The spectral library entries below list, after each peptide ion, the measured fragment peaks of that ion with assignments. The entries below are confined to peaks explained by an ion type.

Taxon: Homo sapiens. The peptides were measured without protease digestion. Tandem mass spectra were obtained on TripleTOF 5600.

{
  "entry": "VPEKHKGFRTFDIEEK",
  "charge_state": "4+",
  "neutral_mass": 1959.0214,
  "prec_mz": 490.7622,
  "mz": [110.075, 129.106, 130.088, 147.117, 169.135, 258.148, 276.158, 355.205, 387.185, 465.999, 518.278, 620.994, 753.883, 754.397, 1223.616, 1241.622, 1369.702, 1442.768, 1488.786, 1506.780, 1634.877, 1684.895, 1745.892, 1763.921, 1842.947, 1860.966, 1960.042],
  "intensity": [109, 239, 50, 61, 15, 168, 129, 42, 27, 29, 57, 59, 24, 41, 23, 37, 62, 26, 41, 76, 110, 35, 51, 151, 42, 1000, 843],
  "assignment": ["Imm-H", "y1-H2O", "y1-NH3", "y1", "a2", "y2-H2O", "y2", "int(PEK)", "y3-H2O", "y15++++", "y4", "y15+++", "y12++", "y12++ M+1", "y10-H2O", "y10", "y11", "b12", "y12-H2O", "y12", "y13", "b14", "y14-H2O", "y14", "y15-H2O", "y15", "parent"]
}
P(correct): 0.99

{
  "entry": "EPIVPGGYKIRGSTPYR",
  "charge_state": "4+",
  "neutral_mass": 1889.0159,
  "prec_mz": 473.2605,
  "mz": [136.078, 175.121, 185.166, 209.095, 213.158, 322.178, 421.251, 435.246, 669.360, 680.340, 819.402, 932.487, 1077.620, 1297.696, 1337.661, 1354.732, 1434.751, 1451.779, 1550.846, 1663.932, 1760.998, 1890.017],
  "intensity": [18, 18, 42, 70, 12, 22, 31, 13, 18, 27, 14, 13, 20, 57, 17, 283, 18, 1000, 146, 67, 12, 44],
  "assignment": ["Imm-Y", "y1", "int(IV-CO)", "b2-H2O", "int(IV)", "b3-H2O", "b4-H2O", "y3", "b13-NH3++", "y6", "y7-NH3", "y8-NH3", "y9", "y11", "y12-NH3", "b13", "y13-NH3", "y13", "y14", "y15", "y16", "parent"]
}
P(correct): 0.99

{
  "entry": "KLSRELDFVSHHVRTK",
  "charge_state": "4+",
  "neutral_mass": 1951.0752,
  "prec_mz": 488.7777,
  "mz": [129.106, 231.140, 248.168, 387.239, 404.256, 486.308, 503.331, 555.817, 570.983, 588.329, 623.382, 640.383, 777.455, 825.456, 842.474, 846.484, 847.452, 864.485, 1110.600, 1157.610, 1693.836, 1710.896, 1805.966, 1824.000],
  "intensity": [567, 66, 64, 65, 117, 119, 575, 133, 103, 75, 117, 383, 106, 218, 75, 61, 89, 184, 93, 62, 81, 325, 85, 1000],
  "assignment": ["y1-H2O", "y2-NH3", "y2", "y3-NH3", "y3", "y4-NH3", "y4", "y9++", "y14+++", "b10++", "y5-NH3", "y5", "y6", "b7-NH3", "b7", "y7-H2O", "y7-NH3", "y7", "y9", "b10-H2O", "y14-NH3", "y14", "b15", "y15"]
}
P(correct): 0.99